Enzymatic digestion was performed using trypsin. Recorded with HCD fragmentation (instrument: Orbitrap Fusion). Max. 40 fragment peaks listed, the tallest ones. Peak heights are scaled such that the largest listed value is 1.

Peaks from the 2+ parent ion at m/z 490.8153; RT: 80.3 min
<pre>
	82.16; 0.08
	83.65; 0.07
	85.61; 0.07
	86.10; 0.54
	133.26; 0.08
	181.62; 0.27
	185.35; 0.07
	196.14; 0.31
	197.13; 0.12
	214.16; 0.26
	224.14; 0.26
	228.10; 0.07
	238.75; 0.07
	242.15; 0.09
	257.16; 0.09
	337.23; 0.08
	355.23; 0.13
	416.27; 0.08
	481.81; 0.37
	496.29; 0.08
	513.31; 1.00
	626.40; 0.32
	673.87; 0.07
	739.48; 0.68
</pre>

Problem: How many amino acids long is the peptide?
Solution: The peptide is 8 residues long.

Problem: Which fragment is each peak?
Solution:
- y3 +QLR, 416.27
- y4 +P, 513.31
- y4^2, 257.16
- y5 +L, 626.40
- y6 +L, 739.48
- b2 +QL, 242.15
- b3 +L, 355.23
- y4-NH3, 496.29
- b2-H2O, 224.14
- b3-H2O, 337.23
- a2, 214.16
- prec-H2O^2, 481.81
- L/I immonium, 86.10

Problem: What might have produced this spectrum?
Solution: QLLLPQLR (confident, 99%)

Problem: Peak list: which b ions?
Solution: b2 and b3.

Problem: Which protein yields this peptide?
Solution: DNAJ heat shock N-terminal domain-containing protein (At1g18700, A0A1P8AM23), residues 410 to 417 (not unique: other genes encoding it, 3).